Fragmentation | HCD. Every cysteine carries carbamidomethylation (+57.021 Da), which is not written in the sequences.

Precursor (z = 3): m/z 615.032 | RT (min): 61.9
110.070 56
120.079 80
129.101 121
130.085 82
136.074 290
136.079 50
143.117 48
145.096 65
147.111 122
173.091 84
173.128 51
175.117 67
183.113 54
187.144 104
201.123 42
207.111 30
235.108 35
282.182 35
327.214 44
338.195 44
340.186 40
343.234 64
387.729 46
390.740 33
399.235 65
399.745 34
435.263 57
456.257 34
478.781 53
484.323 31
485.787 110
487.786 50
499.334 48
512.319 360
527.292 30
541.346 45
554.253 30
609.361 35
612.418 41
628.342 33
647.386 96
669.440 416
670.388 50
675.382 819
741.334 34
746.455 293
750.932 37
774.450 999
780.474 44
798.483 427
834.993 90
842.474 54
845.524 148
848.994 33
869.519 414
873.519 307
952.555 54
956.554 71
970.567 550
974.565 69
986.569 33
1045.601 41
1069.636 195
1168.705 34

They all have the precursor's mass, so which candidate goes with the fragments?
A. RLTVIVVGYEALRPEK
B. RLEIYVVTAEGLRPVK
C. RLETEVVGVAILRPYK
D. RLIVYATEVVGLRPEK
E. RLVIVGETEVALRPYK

Candidate B, RLEIYVVTAEGLRPVK.

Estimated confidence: confident
Peak labels: 147.111 (y1), 343.234 (y3), 499.334 (y4), 612.418 (y5), 669.440 (y6), 798.483 (y7), 399.745 (y7^2+), 869.519 (y8), 435.263 (y8^2+), 970.567 (y9), 485.787 (y9^2+), 1069.636 (y10), 1168.705 (y11), 399.235 (b3), 512.319 (b4), 675.382 (b5), 338.195 (b5^2+), 774.450 (b6), 387.729 (b6^2+), 873.519 (b7), 974.565 (b8), 487.786 (b8^2+), 1045.601 (b9), 750.932 (b13^2+), 848.994 (b15^2+), 129.101 (y1-18), 130.085 (y1-17), 780.474 (y7-18), 390.740 (y7-18^2+), 952.555 (y9-18), 834.993 (y15-18^2+), 956.554 (b8-18), 478.781 (b8-18^2+), 484.323 (a4), 647.386 (a5), 746.455 (a6), 845.524 (a7), 609.361 (parent-17^3+), 145.096 (int. TA-28), 173.091 (int. TA), 173.128 (int. VT-28), 183.113 (int. VT-18), 201.123 (int. VT), 327.214 (int. GLR), 456.257 (int. EGLR), 136.074 (imm. Y)